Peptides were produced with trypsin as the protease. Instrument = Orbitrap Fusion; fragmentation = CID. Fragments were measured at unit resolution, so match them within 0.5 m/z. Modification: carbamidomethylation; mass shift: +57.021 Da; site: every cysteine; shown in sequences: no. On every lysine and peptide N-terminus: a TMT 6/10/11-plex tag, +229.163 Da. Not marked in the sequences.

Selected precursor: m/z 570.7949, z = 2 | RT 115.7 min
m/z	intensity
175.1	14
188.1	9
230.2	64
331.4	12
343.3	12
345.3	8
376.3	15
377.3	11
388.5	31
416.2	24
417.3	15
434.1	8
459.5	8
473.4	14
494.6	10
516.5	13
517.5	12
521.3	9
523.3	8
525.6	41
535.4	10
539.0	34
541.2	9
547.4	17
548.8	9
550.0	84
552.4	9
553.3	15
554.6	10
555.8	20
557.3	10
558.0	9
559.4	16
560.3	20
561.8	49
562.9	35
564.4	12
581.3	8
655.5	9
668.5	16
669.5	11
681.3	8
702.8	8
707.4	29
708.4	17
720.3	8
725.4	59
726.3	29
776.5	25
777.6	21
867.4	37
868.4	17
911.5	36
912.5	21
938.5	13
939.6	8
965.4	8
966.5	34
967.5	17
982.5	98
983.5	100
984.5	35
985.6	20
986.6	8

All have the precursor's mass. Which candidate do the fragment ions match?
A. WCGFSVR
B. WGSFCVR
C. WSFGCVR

Option: B; peptide: WGSFCVR.

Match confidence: firm, 99%
Labelled peaks: 175.1 = y1, 434.1 = y3, 581.3 = y4, 725.4 = y6, 416.2 = b1, 473.4 = b2, 560.3 = b3, 707.4 = b4, 867.4 = b5, 966.5 = b6, 938.5 = a6, 561.8 = p-H2O^2+, 708.4 = b4 13C, 726.3 = y6 13C, 868.4 = b5 13C, 967.5 = b6 13C